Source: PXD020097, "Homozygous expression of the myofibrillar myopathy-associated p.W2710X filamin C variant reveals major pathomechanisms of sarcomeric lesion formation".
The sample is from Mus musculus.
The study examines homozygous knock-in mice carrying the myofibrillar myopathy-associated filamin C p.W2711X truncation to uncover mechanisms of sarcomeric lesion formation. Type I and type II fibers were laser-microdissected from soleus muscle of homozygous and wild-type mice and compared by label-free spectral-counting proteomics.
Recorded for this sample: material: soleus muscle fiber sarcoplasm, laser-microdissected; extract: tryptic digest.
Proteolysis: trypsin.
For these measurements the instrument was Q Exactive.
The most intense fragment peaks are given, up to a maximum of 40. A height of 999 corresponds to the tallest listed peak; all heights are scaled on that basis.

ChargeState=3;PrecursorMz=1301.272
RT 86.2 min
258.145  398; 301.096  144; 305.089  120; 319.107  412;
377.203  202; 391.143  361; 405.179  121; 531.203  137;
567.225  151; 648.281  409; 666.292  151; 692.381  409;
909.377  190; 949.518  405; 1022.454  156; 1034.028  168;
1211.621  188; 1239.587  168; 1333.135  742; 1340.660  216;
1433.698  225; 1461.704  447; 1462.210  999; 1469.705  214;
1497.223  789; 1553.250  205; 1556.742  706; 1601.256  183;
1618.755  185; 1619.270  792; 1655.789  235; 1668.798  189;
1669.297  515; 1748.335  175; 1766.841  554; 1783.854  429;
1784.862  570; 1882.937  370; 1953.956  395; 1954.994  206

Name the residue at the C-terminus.
It is lysine (K).

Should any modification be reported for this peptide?
Yes, record carbamidomethylation on C3 and carbamidomethylation on C16.

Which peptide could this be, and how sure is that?
#1 FTC(+57.02)SAVNEAGTVSTSC(+57.02)YLAVQVSEEFDKETTLTEK | confident

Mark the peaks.
mz,ion
258.15,y2-H2O
301.10,C(+57.02)SA-H2O internal
319.11,C(+57.02)SA internal
377.20,y3
391.14,b3-H2O
567.23,b5
648.28,b6-H2O
666.29,b6
692.38,y6
909.38,b8
949.52,y8
1034.03,y18^2+
1211.62,y10
1333.14,y23^2+
1340.66,y11
1461.70,y26^2+
1462.21,y26^2+ isotope
1469.71,y12
1497.22,y27^2+
1553.25,y28-NH3^2+
1556.74,y13
1618.76,y29^2+
1655.79,y14
1766.84,y15-NH3
1783.85,y15
1784.86,y15 isotope
1882.94,y16
1953.96,y17

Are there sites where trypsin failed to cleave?
It contains 1, located after K28.

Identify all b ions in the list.
b5, b6 and b8.

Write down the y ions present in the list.
y3, y6, y8, y10, y11, y12, y13, y14, y15, y16, y17, y18, y23, y26, y27 and y29.

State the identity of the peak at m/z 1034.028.
It is y18^2+ at m/z 1034.028: the last 18 residues (LAVQVSEEFDKETTLTEK), charge 2+.